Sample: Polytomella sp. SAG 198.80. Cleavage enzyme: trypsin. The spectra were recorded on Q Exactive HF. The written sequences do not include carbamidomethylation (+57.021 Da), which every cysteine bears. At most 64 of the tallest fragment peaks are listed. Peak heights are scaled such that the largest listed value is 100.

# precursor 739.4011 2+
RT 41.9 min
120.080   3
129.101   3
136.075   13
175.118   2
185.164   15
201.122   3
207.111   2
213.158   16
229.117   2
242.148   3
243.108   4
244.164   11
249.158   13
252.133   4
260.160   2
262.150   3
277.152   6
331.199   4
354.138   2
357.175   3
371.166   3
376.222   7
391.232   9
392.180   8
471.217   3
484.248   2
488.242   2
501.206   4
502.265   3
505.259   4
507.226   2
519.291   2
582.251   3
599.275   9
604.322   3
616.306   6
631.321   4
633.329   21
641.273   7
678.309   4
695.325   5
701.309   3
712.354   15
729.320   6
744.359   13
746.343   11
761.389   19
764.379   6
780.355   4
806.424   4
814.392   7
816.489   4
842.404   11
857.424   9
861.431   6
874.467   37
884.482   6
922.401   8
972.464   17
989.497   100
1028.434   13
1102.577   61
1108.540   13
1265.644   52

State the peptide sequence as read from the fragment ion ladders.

Since the precursor at m/z 739.4011 has charge 2+, its neutral mass is 1476.788 Da.

The y series goes from the C-terminus, and its starting value is water plus a proton (19.018):
y2 244.164: +225.146 = a gap that fits K + P (order open)
y3 391.232: +147.068 = F
y4 519.291: +128.059 = Q
y5 633.329: +114.038 = N
y6 761.389: +128.060 = Q
y7 874.467: +113.078 = L/I
y8 989.497: +115.030 = D
y9 1102.577: +113.080 = L/I
y10 1265.644: +163.067 = Y
The whole peptide (MH+) lies 212.15 above the last y ion, matching a gap that fits L/I + V (order open)

b ions: N-terminus first, starting mass one proton (1.007):
b2 213.158: +212.151 = a gap that fits L/I + V (order open)
b3 376.222: +163.064 = Y
b5 604.322: +228.100 = a gap that fits D + L/I, or E + V, or M + P, or N + N (order open)

So far the sequence reads (212.151 Da)YLDLQNQF(225.146 Da), with masses in place of the unread parts. I and L are not distinguished.

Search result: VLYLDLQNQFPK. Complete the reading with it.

- VL: calculated 212.152, observed 212.151
- PK: calculated 225.148, observed 225.146
Peptide mass: 1476.798 Da (calculated).

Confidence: 0.99
Labelled peaks: immonium F at 120.080; y1-H2O at 129.101; immonium Y at 136.075; a2 at 185.164; LD-CO internal at 201.122; b2 at 213.158; LD internal at 229.117; LQ internal at 242.148; QN internal at 243.108; y2 at 244.164; LY-CO internal at 249.158; LY internal at 277.152; DLQ internal at 357.175; QNQ internal at 371.166; b3 at 376.222; y3 at 391.232; YLD internal at 392.180; DLQN internal at 471.217; LQNQ internal at 484.248; y4-NH3 at 502.265; LYLD internal at 505.259; y4 at 519.291; b5 at 604.322; y5-NH3 at 616.306; y5 at 633.329; y6-NH3 at 744.359; y6 at 761.389; y7 at 874.467; y8-NH3 at 972.464; y8 at 989.497; y9 at 1102.577; y10 at 1265.644